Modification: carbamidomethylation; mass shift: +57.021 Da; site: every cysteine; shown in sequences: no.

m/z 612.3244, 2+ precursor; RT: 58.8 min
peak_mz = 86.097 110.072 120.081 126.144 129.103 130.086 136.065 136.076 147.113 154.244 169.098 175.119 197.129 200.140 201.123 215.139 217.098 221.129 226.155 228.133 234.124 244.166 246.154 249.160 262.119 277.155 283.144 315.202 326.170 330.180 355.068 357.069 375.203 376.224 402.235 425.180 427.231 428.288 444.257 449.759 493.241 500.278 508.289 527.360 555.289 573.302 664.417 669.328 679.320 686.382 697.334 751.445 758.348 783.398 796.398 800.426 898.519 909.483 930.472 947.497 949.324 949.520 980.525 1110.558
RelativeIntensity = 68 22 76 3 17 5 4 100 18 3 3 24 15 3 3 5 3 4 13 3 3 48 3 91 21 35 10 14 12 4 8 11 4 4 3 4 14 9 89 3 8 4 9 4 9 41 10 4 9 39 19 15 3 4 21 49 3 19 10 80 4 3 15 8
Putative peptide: LYFNLEPTAR
Probability correct: 99%
Modified residues: none | Formula: C57H86N14O16 | Calculated monoisotopic mass: 1222.6346 Da | Mass error: -0.3 ppm | Bond coverage: 8 of 9 | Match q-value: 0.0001 | Organism: Drosophila melanogaster | Observed mass: 1222.634 Da
Annotation:
86.097,imm(L/I)
120.081,imm(F)
136.076,imm(Y)
175.119,y1
200.140,internal-NL-CO
228.133,internal-NL
234.124,internal-FN-CO
246.154,y2
249.160,a2
262.119,internal-FN
277.155,b2
330.180,y3-NH3
375.203,internal-FNL
425.180,internal-YFN
427.231,y4-NH3
444.257,y4
555.289,y5-H2O
573.302,y5
686.382,y6
783.398,y7-NH3
800.426,y7
930.472,y8-NH3
947.497,y8
1110.558,y9

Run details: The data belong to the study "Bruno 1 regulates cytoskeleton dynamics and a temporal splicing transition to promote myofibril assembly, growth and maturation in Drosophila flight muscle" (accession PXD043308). Sample from Drosophila melanogaster. Sample conditions: material: flight muscle. Digestion protease: trypsin. The measurements used Q Exactive HF as the mass spectrometer and HCD for fragmentation.